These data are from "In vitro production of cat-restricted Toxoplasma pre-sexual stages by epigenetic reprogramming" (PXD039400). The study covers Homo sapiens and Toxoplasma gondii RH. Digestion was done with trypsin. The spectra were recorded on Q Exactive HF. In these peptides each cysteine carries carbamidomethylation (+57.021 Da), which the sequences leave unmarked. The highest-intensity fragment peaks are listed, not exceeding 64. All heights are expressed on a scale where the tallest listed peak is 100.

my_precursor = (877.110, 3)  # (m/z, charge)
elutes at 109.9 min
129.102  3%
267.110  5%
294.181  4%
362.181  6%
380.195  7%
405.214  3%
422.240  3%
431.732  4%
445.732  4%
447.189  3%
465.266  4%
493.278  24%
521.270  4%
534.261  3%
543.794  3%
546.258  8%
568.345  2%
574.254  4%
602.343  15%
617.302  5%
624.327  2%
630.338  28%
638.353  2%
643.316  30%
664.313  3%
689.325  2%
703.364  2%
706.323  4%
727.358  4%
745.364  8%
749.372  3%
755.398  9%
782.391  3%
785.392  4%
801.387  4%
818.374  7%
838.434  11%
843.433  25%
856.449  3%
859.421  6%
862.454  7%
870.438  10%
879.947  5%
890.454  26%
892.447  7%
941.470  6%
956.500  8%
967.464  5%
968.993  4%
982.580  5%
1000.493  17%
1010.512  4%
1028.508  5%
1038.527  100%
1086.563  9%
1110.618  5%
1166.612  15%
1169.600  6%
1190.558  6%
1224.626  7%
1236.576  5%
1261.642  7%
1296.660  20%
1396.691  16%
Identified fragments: 294.181 y2+ +FK | 422.240 y3+ +Q | 755.398 y6+ +YVA | 941.470 y8+ +GE | 1038.527 y9+ +P | 1166.612 y10+ +K | 1396.691 y12+ +TE | 870.438 y15++ +PVM(+15.99) | 1000.493 y17++ +PY | 267.110 b2+ +HE | 380.195 b3+ +L | 493.278 b4+ +L | 630.338 b5+ +H | 890.454 b7+ +PY | 445.732 b7++ | 1086.563 b9+ +PV | 543.794 b9++ | 617.302 b10++ +M(+15.99) | 129.102 y1-H2O+ | 405.214 y3-NH3+ | 838.434 y15-CH4SO++ | 362.181 b3-H2O+ | 602.343 a5+ | 862.454 a7+ | 447.189 internal-PGEY | 546.258 internal-PGEYV | 574.254 internal-PVM(+15.99)TE
Ranking:
* HELLHPYPVM(+15.99)TEKPGEYVAQFK, almost certain
PTMs: oxidation on M10 | Molecular formula: C122H181N29O34S | Calculated mass: 2628.3046 Da | Explained intensity: 61% | Measured neutral mass: 2628.308 Da